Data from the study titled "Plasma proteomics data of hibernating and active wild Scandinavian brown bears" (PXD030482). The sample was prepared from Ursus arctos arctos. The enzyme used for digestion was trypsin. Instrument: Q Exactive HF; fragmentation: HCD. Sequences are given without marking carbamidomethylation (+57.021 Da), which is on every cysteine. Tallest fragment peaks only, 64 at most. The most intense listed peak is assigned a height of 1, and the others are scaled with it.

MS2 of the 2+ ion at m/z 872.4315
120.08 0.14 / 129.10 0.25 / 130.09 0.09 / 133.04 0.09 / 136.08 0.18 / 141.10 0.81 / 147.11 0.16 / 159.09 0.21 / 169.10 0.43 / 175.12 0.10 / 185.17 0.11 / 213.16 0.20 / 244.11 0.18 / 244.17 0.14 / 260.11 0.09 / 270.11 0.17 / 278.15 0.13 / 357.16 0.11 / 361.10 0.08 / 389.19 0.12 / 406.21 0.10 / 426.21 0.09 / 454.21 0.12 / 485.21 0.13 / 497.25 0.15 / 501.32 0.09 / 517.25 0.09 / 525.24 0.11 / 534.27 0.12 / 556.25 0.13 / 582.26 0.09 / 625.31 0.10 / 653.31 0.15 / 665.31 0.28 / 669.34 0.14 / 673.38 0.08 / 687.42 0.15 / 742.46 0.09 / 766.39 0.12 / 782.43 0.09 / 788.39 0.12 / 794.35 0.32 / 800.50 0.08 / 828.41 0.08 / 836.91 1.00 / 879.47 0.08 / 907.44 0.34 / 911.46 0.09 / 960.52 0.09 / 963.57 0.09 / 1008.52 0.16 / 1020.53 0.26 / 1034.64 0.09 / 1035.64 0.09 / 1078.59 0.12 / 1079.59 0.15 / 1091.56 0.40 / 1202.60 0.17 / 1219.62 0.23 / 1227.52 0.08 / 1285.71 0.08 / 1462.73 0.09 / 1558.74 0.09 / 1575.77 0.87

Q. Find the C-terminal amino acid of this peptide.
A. K = lysine.

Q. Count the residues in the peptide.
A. It has 15 residues.

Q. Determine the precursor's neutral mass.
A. Take the m/z, subtract 1.00728, multiply what remains by 2, and you get 1742.848 Da.

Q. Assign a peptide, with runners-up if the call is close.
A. APP[Oxidation]GWQALLEMQQMK
Confidence in the match: 90%
Lower-ranked matches: -

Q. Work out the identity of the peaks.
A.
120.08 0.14 n/a / 129.10 0.25 y1-H2O / 130.09 0.09 y1-NH3 / 133.04 0.09 n/a / 136.08 0.18 n/a / 141.10 0.81 a2 / 147.11 0.16 y1 / 159.09 0.21 immonium W / 169.10 0.43 b2 / 175.12 0.10 n/a / 185.17 0.11 n/a / 213.16 0.20 n/a / 244.11 0.18 int. GW / 244.17 0.14 n/a / 260.11 0.09 int. MQ / 270.11 0.17 n/a / 278.15 0.13 y2 / 357.16 0.11 int. P[Oxidation]GW / 361.10 0.08 n/a / 389.19 0.12 y3-NH3 / 406.21 0.10 y3 / 426.21 0.09 n/a / 454.21 0.12 int. PP[Oxidation]GW / 485.21 0.13 int. P[Oxidation]GWQ / 497.25 0.15 a5 / 501.32 0.09 n/a / 517.25 0.09 y4-NH3 / 525.24 0.11 b5 / 534.27 0.12 y4 / 556.25 0.13 int. P[Oxidation]GWQA / 582.26 0.09 n/a / 625.31 0.10 a6 / 653.31 0.15 b6 / 665.31 0.28 y5 / 669.34 0.14 int. P[Oxidation]GWQAL / 673.38 0.08 n/a / 687.42 0.15 n/a / 742.46 0.09 n/a / 766.39 0.12 n/a / 782.43 0.09 n/a / 788.39 0.12 y13++ / 794.35 0.32 y6 / 800.50 0.08 n/a / 828.41 0.08 y14-NH3++ / 836.91 1.00 y14++ / 879.47 0.08 n/a / 907.44 0.34 y7 / 911.46 0.09 n/a / 960.52 0.09 n/a / 963.57 0.09 n/a / 1008.52 0.16 n/a / 1020.53 0.26 y8 / 1034.64 0.09 n/a / 1035.64 0.09 n/a / 1078.59 0.12 n/a / 1079.59 0.15 n/a / 1091.56 0.40 y9 / 1202.60 0.17 y10-NH3 / 1219.62 0.23 y10 / 1227.52 0.08 n/a / 1285.71 0.08 n/a / 1462.73 0.09 y12 / 1558.74 0.09 y13-NH3 / 1575.77 0.87 y13